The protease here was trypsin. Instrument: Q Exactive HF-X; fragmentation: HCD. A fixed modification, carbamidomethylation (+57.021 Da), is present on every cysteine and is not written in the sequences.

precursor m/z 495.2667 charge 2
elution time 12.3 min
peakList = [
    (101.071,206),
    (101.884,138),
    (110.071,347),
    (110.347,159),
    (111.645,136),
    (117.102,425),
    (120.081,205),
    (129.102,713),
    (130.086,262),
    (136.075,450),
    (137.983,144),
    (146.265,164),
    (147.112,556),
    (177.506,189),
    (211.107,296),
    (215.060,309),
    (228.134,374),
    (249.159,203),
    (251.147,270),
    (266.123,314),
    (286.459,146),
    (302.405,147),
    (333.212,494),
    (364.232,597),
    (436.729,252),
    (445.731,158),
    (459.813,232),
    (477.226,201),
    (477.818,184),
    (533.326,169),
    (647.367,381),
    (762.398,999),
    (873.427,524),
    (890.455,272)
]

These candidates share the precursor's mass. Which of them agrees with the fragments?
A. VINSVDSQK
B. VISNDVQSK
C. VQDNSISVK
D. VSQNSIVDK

It's C: VQDNSISVK.

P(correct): 99%
Assignments: imm(Q) 101.07, y1-H2O 129.10, y1-NH3 130.09, y1 147.11, b2-NH3 211.11, b2 228.13, y3 333.21, y8-H2O(2+) 436.73, y8(2+) 445.73, y5 533.33, y6 647.37, y7 762.40, y8-NH3 873.43, y8 890.46